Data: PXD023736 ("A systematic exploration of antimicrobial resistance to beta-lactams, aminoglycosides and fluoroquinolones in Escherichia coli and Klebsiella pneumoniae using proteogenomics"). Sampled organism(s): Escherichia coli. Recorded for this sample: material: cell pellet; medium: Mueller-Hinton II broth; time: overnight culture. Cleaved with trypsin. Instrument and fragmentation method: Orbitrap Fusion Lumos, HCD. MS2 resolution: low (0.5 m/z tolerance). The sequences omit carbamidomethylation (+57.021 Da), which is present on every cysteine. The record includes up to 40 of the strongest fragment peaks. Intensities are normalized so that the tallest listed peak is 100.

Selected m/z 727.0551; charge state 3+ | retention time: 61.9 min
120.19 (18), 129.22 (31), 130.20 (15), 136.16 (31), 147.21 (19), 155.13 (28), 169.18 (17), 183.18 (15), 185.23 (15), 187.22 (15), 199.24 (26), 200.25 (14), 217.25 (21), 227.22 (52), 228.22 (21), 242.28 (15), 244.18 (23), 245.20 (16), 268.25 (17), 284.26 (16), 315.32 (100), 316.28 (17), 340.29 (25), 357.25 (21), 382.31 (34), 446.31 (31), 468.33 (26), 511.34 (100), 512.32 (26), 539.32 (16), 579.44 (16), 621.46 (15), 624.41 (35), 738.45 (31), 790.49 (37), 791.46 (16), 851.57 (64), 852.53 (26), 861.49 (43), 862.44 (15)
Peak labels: 511.34: b_5; 315.32: y_3; 851.57: b_8; 861.49: y_9; 790.49: y_8; 624.41: b_6; 382.31: b_4; 738.45: b_7; 129.22: y_1-H2O; 446.31: y_4; 155.13: b_2; 852.53: b_8 13C; 512.32: b_5 13C; 147.21: y_1; 268.25: b_3; 539.32: b_10 2+; 791.46: y_8 13C; 862.44: y_9 13C
Rank 1: (+26)-AGLNEINLPELQAGSSIMPAK
ID confidence: fairly high
Alternative assignments: none found
Modifications: an acetaldehyde adduct on the N-terminus; Monoisotopic mass: 2178.1355 Da; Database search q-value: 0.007; Source protein: Aspartate ammonia-lyase (aspA, Q8XDS0); Protein's organism: Escherichia coli